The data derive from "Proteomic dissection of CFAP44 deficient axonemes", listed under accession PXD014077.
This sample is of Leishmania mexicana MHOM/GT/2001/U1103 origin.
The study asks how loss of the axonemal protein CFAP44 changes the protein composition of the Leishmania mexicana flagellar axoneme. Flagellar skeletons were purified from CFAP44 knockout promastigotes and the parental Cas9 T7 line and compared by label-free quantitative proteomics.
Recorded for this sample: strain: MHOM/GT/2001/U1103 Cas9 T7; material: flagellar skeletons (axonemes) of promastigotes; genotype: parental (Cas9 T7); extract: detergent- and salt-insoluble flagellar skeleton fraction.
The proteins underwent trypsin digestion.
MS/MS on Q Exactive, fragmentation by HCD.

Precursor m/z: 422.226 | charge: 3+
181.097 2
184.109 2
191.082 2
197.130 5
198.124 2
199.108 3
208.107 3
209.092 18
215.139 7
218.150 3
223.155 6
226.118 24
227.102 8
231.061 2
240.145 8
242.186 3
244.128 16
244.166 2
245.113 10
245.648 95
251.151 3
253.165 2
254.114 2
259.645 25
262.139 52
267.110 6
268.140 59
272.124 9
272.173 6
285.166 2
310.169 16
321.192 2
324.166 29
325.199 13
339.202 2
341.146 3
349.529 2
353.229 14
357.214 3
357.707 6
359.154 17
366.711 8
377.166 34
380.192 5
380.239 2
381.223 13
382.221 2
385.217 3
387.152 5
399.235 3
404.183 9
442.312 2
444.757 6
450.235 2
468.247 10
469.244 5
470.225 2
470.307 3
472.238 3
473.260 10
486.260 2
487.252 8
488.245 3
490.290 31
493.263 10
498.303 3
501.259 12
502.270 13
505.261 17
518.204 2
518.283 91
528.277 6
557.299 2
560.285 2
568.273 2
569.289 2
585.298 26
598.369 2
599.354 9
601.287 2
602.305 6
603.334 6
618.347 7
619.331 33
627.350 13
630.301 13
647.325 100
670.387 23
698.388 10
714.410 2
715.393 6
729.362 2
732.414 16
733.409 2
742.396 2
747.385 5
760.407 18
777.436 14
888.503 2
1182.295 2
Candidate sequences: {"(-17.03)-QRLHEIKDDK": 0.99}
Mods: cyclisation to pyroglutamate on the N-terminus
Theoretical neutral mass: 1263.6571 Da
Intensity explained: 61%
Protein's organism: Leishmania mexicana
Order taken from the database: D9-K10
Annotated peaks:
  223.16 LH-28 internal
  231.06 DD internal
  240.15 a2
  242.19 IK internal
  244.13 y2-18
  245.11 y2-17
  251.15 LH internal
  259.65 b4^2+
  262.14 y2
  267.11 HE internal
  268.14 b2
  324.17 b5^2+
  353.23 a3
  357.21 IKD internal
  359.15 y3-18
  377.17 y3
  380.19 LHE internal
  381.22 b3
  385.22 y9^3+
  444.76 b7^2+
  472.24 IKDD internal
  487.25 y4-18
  490.29 a4
  493.26 b8-18^2+
  501.26 b4-17
  502.27 b8^2+
  505.26 y4
  518.28 b4
  618.35 y5
  619.33 a5
  630.30 b5-17
  647.33 b5
  732.41 a6
  742.40 b6-18
  747.39 y6
  760.41 b6
  888.50 b7